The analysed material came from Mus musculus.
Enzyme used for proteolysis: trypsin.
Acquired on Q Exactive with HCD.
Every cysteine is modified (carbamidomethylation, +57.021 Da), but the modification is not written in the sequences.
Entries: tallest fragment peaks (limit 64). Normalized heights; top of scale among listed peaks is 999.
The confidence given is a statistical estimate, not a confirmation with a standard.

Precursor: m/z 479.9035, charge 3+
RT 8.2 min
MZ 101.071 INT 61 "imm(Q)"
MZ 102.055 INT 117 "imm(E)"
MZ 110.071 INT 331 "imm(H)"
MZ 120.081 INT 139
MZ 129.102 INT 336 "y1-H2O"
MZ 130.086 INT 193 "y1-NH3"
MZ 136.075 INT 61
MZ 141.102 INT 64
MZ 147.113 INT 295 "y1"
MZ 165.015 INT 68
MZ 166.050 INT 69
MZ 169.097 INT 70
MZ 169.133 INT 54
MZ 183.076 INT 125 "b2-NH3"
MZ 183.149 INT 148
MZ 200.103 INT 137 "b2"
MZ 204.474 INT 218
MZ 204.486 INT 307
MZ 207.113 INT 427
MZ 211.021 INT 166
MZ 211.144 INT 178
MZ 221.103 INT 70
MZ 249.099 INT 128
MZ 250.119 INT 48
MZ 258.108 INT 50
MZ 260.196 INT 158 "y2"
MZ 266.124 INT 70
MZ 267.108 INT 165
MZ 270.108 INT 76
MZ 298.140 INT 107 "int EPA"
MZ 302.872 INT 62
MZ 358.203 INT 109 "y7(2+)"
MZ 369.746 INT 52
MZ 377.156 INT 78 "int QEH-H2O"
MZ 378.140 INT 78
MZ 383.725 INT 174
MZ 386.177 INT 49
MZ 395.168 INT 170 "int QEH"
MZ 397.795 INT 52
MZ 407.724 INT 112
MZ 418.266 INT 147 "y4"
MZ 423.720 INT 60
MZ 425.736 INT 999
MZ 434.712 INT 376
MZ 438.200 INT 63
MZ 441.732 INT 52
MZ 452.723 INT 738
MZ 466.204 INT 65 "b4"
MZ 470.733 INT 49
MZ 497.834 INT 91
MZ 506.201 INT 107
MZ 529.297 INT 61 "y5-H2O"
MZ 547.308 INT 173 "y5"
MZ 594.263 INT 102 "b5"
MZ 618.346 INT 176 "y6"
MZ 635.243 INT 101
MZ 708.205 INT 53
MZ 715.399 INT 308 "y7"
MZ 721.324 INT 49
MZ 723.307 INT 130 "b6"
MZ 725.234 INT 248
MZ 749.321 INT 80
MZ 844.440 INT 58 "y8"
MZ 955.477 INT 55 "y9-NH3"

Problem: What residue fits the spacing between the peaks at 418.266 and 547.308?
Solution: Spacing 129.042 -> glutamate (E), residue mass 129.043.

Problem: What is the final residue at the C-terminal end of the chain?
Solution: Lysine, i.e. K.

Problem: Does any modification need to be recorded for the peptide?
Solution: None.

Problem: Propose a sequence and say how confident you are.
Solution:
#1 AQEHQEPAESALK	99%

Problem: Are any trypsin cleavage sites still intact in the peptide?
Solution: It has none.

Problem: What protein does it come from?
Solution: Ubiquinone biosynthesis O-methyltransferase, mitochondrial (Coq3, Q8BMS4), residues 336 to 348.